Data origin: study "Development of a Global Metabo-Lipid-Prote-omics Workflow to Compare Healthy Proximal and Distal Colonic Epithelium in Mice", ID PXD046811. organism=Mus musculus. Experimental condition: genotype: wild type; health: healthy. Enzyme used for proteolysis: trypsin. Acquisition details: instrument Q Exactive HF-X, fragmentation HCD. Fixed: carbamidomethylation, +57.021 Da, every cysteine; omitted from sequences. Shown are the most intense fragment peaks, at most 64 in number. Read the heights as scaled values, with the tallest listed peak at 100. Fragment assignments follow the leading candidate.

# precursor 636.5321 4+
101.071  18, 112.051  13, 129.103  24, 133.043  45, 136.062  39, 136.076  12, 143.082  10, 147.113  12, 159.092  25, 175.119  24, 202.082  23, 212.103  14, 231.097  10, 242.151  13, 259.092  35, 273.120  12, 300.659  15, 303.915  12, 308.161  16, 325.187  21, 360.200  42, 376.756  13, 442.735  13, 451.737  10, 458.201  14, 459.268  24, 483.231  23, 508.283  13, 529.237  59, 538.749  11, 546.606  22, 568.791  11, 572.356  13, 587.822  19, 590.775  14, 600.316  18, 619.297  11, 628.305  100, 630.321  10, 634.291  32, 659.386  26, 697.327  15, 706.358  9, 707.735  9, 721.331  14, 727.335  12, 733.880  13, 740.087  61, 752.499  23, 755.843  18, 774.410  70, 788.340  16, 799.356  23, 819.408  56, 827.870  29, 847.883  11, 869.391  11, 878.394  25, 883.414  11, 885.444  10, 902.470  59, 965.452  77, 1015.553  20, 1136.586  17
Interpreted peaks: 101.071 = imm. Q, 133.043 = imm. C(cam), 159.092 = imm. W, 175.119 = y1, 202.082 = int(GSG), 458.201 = b4, 483.231 = y7^2+, 529.237 = b5, 538.749 = y8-NH3^2+, 590.775 = y9^2+, 628.305 = b6, 634.291 = y10^2+, 721.331 = y5, 727.335 = y11^2+, 755.843 = y12^2+, 788.340 = b7, 799.356 = y13^2+, 827.870 = y14^2+, 869.391 = y15-H2O^2+, 878.394 = y15^2+, 965.452 = y7
Likeliest peptide: ERGDAVCTGSGWSSQPFCEEKR
Certainty: 99%
Modifications: only the fixed ones
Elemental formula: C104H159N33O38S2
Calculated monoisotopic mass: 2542.0965 Da
Precursor mass error: +1.1 ppm
Intensity explained: 41%
Backbone bonds with an ion: 13 of 21
Protein match: Complement factor H (Cfh, P06909)
Taxon: Mus musculus
Likely interfering peptide: EEIQDSLVGQR (2+, m/z 637.32): 259.092 = b2, 360.200 = y3, 459.268 = y4, 572.356 = y5, 659.386 = y6, 774.410 = y7, 902.470 = y8, 1015.553 = y9